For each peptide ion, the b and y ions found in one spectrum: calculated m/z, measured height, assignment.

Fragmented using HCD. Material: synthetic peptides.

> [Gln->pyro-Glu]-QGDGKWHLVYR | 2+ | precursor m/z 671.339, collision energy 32
<peaks>
mz:1167.558 int:50 <b10+>
mz:1004.495 int:120 <b9+>
mz:1001.568 int:20 <y7+>
mz:905.426 int:120 <b8+>
mz:873.473 int:790 <y6+>
mz:792.342 int:140 <b7+>
mz:687.394 int:1000 <y5+>
mz:655.283 int:250 <b6+>
mz:615.823 int:20 <y10++>
mz:587.312 int:40 <y9++>
mz:550.335 int:530 <y4+>
mz:529.798 int:370 <y8++>
mz:502.751 int:20 <b9++>
mz:501.288 int:60 <y7++>
mz:469.204 int:120 <b5+>
mz:453.217 int:20 <b8++>
mz:437.251 int:460 <y3+>
mz:344.200 int:50 <y5++>
mz:341.109 int:30 <b4+>
mz:338.182 int:300 <y2+>
mz:284.088 int:30 <b3+>
mz:175.119 int:300 <y1+>
</peaks>

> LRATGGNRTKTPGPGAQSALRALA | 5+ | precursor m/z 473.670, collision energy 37
<peaks>
mz:768.424 int:120 <b16++>
mz:732.905 int:80 <b15++>
mz:719.412 int:20 <y15++>
mz:701.430 int:360 <y7+>
mz:697.723 int:50 <b21+++>
mz:675.371 int:30 <y21+++>
mz:655.868 int:390 <b13++>
mz:655.365 int:30 <y14++>
mz:627.357 int:50 <b12++>
mz:614.398 int:290 <y6+>
mz:584.315 int:30 <b18+++>
mz:578.831 int:70 <b11++>
mz:556.320 int:70 <b6+>
mz:555.304 int:90 <b17+++>
mz:543.361 int:1000 <y5+>
mz:528.307 int:130 <b10++>
mz:512.618 int:190 <b16+++>
mz:499.299 int:70 <b5+>
mz:488.939 int:100 <b15+++>
mz:479.944 int:20 <y15+++>
mz:469.932 int:50 <b14+++>
mz:464.260 int:70 <b9++>
mz:442.277 int:20 <b4+>
mz:437.581 int:100 <b13+++>
mz:430.277 int:270 <y4+>
mz:413.736 int:60 <b8++>
mz:386.223 int:20 <b11+++>
mz:341.230 int:100 <b3+>
mz:270.192 int:100 <b2+>
mz:203.139 int:40 <y2+>
</peaks>

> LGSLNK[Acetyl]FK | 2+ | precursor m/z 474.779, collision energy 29
<peaks>
mz:835.467 int:1000 <y7+>
mz:778.446 int:470 <y6+>
mz:691.414 int:190 <y5+>
mz:655.377 int:10 <b6+>
mz:578.330 int:460 <y4+>
mz:485.272 int:50 <b5+>
mz:464.287 int:170 <y3+>
mz:418.237 int:10 <y7++>
mz:389.727 int:40 <y6++>
mz:346.211 int:10 <y5++>
mz:294.181 int:130 <y2+>
mz:258.145 int:150 <b3+>
mz:171.113 int:280 <b2+>
mz:147.113 int:120 <y1+>
</peaks>

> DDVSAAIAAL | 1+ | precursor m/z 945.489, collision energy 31
<peaks>
mz:743.357 int:120 <b8+>
mz:672.320 int:230 <b7+>
mz:559.236 int:1000 <b6+>
mz:488.199 int:210 <b5+>
mz:417.162 int:90 <b4+>
mz:387.260 int:30 <y4+>
mz:330.130 int:190 <b3+>
mz:274.176 int:40 <y3+>
mz:231.061 int:30 <b2+>
mz:203.139 int:50 <y2+>
</peaks>